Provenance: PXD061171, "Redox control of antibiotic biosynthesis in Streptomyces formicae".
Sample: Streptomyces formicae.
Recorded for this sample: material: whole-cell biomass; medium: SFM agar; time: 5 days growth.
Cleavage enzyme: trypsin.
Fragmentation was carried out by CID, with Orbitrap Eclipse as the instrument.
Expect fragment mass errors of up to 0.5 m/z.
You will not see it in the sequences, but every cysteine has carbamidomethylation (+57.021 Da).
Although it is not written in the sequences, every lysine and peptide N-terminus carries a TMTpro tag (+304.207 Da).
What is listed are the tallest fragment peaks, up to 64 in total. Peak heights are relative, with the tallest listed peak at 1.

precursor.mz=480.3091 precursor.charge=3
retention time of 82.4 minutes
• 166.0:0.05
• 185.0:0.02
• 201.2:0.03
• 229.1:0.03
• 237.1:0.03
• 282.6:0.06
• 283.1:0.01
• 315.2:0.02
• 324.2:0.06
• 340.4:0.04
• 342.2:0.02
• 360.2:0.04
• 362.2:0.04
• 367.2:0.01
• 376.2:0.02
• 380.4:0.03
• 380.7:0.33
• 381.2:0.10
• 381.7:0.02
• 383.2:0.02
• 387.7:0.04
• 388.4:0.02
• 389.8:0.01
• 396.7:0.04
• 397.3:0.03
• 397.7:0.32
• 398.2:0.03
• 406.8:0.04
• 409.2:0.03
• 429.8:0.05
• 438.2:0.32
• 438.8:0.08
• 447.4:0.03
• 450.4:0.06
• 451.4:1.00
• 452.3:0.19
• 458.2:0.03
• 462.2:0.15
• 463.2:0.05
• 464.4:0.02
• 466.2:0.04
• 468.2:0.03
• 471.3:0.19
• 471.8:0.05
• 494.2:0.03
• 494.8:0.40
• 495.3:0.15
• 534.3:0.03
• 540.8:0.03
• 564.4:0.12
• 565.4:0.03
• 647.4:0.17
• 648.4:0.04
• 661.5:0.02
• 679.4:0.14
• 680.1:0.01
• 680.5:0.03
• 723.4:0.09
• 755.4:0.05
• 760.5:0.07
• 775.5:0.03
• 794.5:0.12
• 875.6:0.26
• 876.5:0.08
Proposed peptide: AASLLDIK - 99%
Elemental formula: C53[13C]14H117N11[15N]4O18
Theoretical neutral mass: 1437.9052 Da
Intensity explained: 58%
Cleavages seen: 7 of 7
Stretches of unproven order: none
Labelled peaks: b4^2 at 324.2, b1 at 376.2, b5^2 at 380.7, y4^2 at 396.7, b6^2 at 438.2, b2 at 447.4, y1 at 451.4, y1 13C at 452.3, b7^2 at 494.8, b3 at 534.3, y2 at 564.4, y2 13C at 565.4, b4 at 647.4, b4 13C at 648.4, y3-18 at 661.5, y3 at 679.4, b5 at 760.5, b6 at 875.6, b6 13C at 876.5